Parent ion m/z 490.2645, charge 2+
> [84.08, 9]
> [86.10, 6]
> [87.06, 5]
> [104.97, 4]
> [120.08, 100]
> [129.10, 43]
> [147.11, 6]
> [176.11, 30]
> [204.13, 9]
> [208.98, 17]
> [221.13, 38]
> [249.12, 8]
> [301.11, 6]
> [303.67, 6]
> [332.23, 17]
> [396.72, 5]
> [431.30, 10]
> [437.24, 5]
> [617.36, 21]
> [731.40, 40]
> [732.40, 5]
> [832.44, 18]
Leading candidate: FTNGEVKGK
Probability: 0.99
Alternatives: none
Modifications: none
Formula: C43H70N12O14
Calculated mass: 978.5134 Da
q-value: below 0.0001
Measured neutral mass: 978.514 Da
Stretches of unproven order: G4-E5
Peaks accounted for:
| m/z | ion |
|---|---|
| 84.08 | Imm-K-NH3 |
| 87.06 | Imm-N |
| 120.08 | Imm-F |
| 129.10 | y1-H2O |
| 147.11 | y1 |
| 204.13 | y2 |
| 221.13 | a2 |
| 249.12 | b2 |
| 301.11 | int NGE |
| 332.23 | y3 |
| 431.30 | y4 |
| 617.36 | y6 |
| 731.40 | y7 |
| 832.44 | y8 |

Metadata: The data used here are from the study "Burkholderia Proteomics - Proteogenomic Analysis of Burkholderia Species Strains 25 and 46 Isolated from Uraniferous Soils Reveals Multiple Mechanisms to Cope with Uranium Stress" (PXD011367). The sample was prepared from Burkholderia sp. H5.7(2011). The sample: strain: SRS-46; genome: SAMN08567954; material: cells; treatment: uranyl nitrate; dose: 1000 µM uranium; time: 1 day; medium: 4 M medium with 0.04% yeast extract. Peptides were produced with trypsin as the protease. Acquisition instrument: Q Exactive.